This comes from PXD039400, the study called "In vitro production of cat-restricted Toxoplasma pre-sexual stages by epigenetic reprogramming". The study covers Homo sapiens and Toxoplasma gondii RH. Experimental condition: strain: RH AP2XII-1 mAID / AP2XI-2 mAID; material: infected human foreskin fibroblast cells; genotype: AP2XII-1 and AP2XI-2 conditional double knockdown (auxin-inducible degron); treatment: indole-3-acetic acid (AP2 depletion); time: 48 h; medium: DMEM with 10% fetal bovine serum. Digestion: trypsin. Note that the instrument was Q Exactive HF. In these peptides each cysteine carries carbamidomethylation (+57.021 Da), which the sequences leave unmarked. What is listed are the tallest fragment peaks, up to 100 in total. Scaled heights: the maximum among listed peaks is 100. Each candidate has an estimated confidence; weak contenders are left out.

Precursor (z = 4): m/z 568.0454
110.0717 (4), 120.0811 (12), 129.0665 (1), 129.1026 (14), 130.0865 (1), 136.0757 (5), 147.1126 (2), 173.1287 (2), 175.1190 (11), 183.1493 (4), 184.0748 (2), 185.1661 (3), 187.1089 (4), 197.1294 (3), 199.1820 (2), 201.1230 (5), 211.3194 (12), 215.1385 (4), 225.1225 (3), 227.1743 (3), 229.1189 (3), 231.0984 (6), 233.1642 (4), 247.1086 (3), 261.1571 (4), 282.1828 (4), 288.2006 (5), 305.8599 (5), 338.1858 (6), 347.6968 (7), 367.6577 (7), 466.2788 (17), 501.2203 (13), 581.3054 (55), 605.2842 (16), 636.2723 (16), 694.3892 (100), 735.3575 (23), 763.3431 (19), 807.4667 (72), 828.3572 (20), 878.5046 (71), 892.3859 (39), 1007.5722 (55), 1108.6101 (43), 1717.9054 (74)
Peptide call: GVFSHEYVELTEAIIDKYR - 0.90
Elemental formula: C104H157N25O32
Monoisotopic mass: 2268.1426 Da
Precursor error: +4.3 ppm
Intensity explained: 57%
Organism: Toxoplasma gondii
Peptide ends: one end was not made by the enzyme
Order not shown by the fragments: G1-L10, T11-E12
Fragment annotation: 110.0717: Imm-H | 120.0811: Imm-F | 129.1026: a2+ | 136.0757: Imm-Y | 175.1190: y1+ | 197.1294: int. LT-H2O | 199.1820: int. II-CO | 201.1230: int. VE-CO | 215.1385: int. LT | 227.1743: int. II | 229.1189: int. VE | 231.0984: int. TE | 338.1858: y2+ | 347.6968: y5++ | 466.2788: y3+ | 581.3054: y4+ | 694.3892: y5+ | 807.4667: y6+ | 878.5046: y7+ | 1108.6101: y9+